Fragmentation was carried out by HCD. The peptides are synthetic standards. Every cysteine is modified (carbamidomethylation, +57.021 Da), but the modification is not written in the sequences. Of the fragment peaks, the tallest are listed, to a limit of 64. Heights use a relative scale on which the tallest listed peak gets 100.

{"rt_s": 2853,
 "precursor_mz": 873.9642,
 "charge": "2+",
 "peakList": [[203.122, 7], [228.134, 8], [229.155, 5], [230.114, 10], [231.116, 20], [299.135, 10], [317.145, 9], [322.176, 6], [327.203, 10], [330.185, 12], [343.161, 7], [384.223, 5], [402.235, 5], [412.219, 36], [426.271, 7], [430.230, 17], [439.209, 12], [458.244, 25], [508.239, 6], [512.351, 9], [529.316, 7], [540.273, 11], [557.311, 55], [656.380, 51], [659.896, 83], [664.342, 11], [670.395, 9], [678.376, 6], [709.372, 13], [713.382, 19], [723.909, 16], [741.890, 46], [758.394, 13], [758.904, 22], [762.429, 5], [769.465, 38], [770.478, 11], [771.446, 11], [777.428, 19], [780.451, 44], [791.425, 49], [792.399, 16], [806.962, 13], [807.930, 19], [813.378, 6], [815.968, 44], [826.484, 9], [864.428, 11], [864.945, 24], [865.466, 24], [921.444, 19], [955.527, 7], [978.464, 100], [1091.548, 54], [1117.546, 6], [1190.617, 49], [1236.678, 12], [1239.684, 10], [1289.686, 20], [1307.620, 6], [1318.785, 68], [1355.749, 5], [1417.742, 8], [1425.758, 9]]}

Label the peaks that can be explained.
| m/z | ion |
|---|---|
| 203.122 | a2+ |
| 228.134 | VQ internal |
| 231.116 | b2+ |
| 322.176 | y3+ |
| 327.203 | VVQ internal |
| 330.185 | b3+ |
| 343.161 | GEGV internal |
| 426.271 | VVQV internal |
| 458.244 | b4+ |
| 508.239 | y5+ |
| 529.316 | a5+ |
| 557.311 | b5+ |
| 656.380 | b6+ |
| 664.342 | y6+ |
| 709.372 | y13++ |
| 713.382 | b13++ |
| 741.890 | b14++ |
| 758.904 | y14++ |
| 769.465 | b7+ |
| 791.425 | b15++ |
| 792.399 | y7+ |
| 826.484 | b8+ |
| 921.444 | y8+ |
| 955.527 | b9+ |
| 978.464 | y9+ |
| 1091.548 | y10+ |
| 1190.617 | y11+ |
| 1239.684 | b11+ |
| 1289.686 | y12+ |
| 1417.742 | y13+ |
| 1425.758 | b13+ |

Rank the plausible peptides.
MVVQVVIGEQRGEGVF
Posterior probability: 99%

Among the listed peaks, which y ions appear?
y3, y5, y6, y7, y8, y9, y10, y11, y12, y13 and y14.